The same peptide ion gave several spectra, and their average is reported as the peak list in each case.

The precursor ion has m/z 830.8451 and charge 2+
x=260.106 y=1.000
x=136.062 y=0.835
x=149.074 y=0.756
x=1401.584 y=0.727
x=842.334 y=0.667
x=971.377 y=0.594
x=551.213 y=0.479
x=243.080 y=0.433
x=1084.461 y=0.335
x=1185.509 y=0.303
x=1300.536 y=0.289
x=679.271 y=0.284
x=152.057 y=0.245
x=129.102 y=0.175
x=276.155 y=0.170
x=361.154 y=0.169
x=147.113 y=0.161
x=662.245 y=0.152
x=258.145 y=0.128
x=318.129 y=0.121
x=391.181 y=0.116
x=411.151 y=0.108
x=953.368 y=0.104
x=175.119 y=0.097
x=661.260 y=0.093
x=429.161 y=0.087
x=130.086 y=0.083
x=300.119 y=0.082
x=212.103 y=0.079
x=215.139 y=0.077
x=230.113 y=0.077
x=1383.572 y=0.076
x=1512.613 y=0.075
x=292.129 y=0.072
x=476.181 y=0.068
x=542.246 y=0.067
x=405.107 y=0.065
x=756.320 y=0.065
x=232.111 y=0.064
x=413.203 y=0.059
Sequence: MQTDTLEYQC[Carbamidomethyl]DEK (firm)
Modified residues: carbamidomethylation on C10; Chemical formula: C67H105N17O28S2; Cleavages seen: 11 of 12; Residues whose order the peaks leave open: M1-Q2
Peaks accounted for: 129.102 is y1-H2O, 130.086 is y1-NH3, 147.113 is y1, 212.103 is int QT-H2O, 215.139 is int TL, 230.113 is int QT, 232.111 is a2, 243.080 is b2-NH3, 258.145 is y2-H2O, 260.106 is b2, 276.155 is y2, 292.129 is int YQ, 300.119 is int TDT-H2O, 318.129 is int TDT, 361.154 is b3, 391.181 is y3, 405.107 is int C[Carbamidomethyl]DE, 476.181 is b4, 551.213 is y4, 661.260 is y5-H2O, 662.245 is y5-NH3, 679.271 is y5, 756.320 is y12-H2O 2+, 842.334 is y6, 953.368 is y7-H2O, 971.377 is y7, 1084.461 is y8, 1185.509 is y9, 1300.536 is y10, 1383.572 is y11-H2O, 1401.584 is y11, 1512.613 is y12-NH3

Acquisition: The sample is from Escherichia coli. Precursors were fragmented using HCD.